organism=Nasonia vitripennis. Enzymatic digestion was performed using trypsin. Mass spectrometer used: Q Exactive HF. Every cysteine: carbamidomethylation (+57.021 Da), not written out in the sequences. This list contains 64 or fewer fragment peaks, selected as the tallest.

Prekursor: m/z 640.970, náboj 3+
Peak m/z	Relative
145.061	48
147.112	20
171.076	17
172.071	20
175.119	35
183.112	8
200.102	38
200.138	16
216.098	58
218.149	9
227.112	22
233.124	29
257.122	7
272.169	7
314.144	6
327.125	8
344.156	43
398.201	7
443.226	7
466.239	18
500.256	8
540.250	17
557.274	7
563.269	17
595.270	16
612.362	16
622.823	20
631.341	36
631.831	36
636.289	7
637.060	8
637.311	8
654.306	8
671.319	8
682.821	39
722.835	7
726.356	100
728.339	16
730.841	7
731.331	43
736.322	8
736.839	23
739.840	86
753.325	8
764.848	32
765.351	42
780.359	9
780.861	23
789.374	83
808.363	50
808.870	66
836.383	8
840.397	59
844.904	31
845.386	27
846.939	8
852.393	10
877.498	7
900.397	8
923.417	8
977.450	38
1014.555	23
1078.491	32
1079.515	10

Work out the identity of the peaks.
- y1 +R, 175.12
- y3 +YQ, 466.24
- y5 +PY, 726.36
- y6 +N, 840.40
- y7 +H, 977.45
- y10++ +TQT, 654.31
- y11++ +G, 682.82
- y12++ +N, 739.84
- y13++ +V, 789.37
- b2 +SG, 145.06
- b3 +A, 216.10
- b4 +Q, 344.16
- b5 +V, 443.23
- b6 +N, 557.27
- b14++, 728.34
- y9-NH3++, 595.27
- y12-H2O++, 730.84
- y12-NH3++, 731.33
- y13-NH3++, 780.86
- b4-NH3, 327.13
- NG internal, 172.07
- AQ internal, 200.10
- GAQ internal, 257.12

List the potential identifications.
SGAQVNGTQTHNPYYQR
P(correct): 0.99

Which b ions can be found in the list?
b2, b3, b4, b5, b6 and b14.